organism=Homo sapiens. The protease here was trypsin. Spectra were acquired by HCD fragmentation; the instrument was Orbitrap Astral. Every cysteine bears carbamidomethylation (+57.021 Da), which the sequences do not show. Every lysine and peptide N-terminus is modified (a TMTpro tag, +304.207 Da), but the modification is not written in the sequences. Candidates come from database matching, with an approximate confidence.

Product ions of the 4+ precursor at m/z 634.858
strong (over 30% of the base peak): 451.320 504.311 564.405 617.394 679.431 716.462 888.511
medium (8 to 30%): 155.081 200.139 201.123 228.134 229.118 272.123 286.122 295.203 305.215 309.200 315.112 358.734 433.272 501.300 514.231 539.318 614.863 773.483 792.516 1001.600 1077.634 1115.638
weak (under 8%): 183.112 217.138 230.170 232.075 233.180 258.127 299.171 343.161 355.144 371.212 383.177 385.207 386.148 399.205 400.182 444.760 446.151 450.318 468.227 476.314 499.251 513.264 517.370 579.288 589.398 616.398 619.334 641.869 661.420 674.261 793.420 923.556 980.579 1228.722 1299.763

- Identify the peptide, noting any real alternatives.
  {"QAIVGDINIACPGMLDLK": "very high"}

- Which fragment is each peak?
  155.08: int. PG; 200.14: int. IN-CO; 201.12: int. DI-CO; 228.13: int. IN; 229.12: int. DI; 232.08: int. AC; 272.12: int. VGD; 286.12: int. PGM; 299.17: int. NIA; 305.22: intact tag; 315.11: int. CPG; 343.16: int. DIN; 385.21: int. IVGD; 386.15: int. ACPG; 399.21: int. PGML; 400.18: int. GDIN; 433.27: b1; 446.15: int. CPGM; 451.32: y1; 476.31: a2; 504.31: b2; 514.23: int. PGMLD; 539.32: y7++; 564.41: y2; 589.40: a3; 617.39: b3; 619.33: y8++; 661.42: y3-H2O; 679.43: y3; 716.46: b4; 773.48: b5; 792.52: y4; 888.51: b6; 923.56: y5; 980.58: y6; 1001.60: b7; 1077.63: y7; 1115.64: b8; 1228.72: b9; 1299.76: b10

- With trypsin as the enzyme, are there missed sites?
  Count: 0.

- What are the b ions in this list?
  b1, b2, b3, b4, b5, b6, b7, b8, b9 and b10.

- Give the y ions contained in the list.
  y1, y2, y3, y4, y5, y6, y7 and y8.

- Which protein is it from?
  Acyl-CoA-binding domain-containing protein 7 (ACBD7, Q8N6N7), residues 35 to 52.